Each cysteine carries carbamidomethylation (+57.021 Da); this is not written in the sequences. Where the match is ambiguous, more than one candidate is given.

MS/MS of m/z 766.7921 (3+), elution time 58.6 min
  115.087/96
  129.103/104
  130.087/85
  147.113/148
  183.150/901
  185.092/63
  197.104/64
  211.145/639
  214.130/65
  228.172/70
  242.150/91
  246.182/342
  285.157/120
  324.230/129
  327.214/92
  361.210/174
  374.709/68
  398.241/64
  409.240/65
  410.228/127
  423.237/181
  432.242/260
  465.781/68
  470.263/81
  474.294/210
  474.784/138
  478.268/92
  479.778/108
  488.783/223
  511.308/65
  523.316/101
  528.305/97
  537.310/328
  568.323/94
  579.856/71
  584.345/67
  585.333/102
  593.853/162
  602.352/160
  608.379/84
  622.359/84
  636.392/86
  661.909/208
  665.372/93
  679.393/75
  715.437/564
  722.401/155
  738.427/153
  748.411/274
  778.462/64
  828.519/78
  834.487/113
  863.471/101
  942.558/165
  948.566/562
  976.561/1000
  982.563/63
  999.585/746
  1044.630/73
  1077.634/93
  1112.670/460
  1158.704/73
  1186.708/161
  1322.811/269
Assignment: GRLPSGPTPLPIIGNILQLDVK (99%)
Modified residues: none
Molecular formula: C105H180N28O29
Calculated monoisotopic mass: 2297.3471 Da
Error: +3.2 ppm
Backbone bonds with an ion: 17 of 21
Source protein: Cytochrome P450 2C18 (CYP2C18, P33260)
Taxon: Homo sapiens
Measured neutral mass: 2297.354 Da
Order taken from the database: G1-R2, P4-G6, T8-P9
Fragment matches: {"976.561": "b10", "183.150": "int. LP-CO", "999.585": "y9", "211.145": "int. LP", "715.437": "y6", "948.566": "a10", "1112.670": "y10", "246.182": "y2", "537.310": "b11^2", "748.411": "b8-H2O", "1322.811": "y12", "432.242": "b9^2", "488.783": "b10^2", "474.294": "y4", "661.909": "y12^2", "423.237": "b9-H2O^2", "361.210": "y3", "942.558": "y8", "593.853": "b12^2", "1186.708": "b12", "602.352": "y5", "147.113": "y1", "324.230": "int. LPI", "285.157": "int. IGN", "479.778": "b10-H2O^2", "129.103": "y1-H2O", "863.471": "b9", "528.305": "b11-H2O^2", "568.323": "b6", "665.372": "b7", "327.214": "b3", "242.150": "int. LQ", "130.087": "y1-NH3", "608.379": "int. PIIGNI", "470.263": "int. LQLD", "828.519": "y7", "1158.704": "a12", "228.172": "y2-H2O", "374.709": "b8-H2O^2", "584.345": "y5-H2O", "214.130": "b2", "398.241": "int. IIGN", "197.104": "b2-NH3", "982.563": "y9-NH3", "185.092": "int. PS"}

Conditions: The sample originates from Homo sapiens. Digestion: trypsin. The data were collected using HCD fragmentation.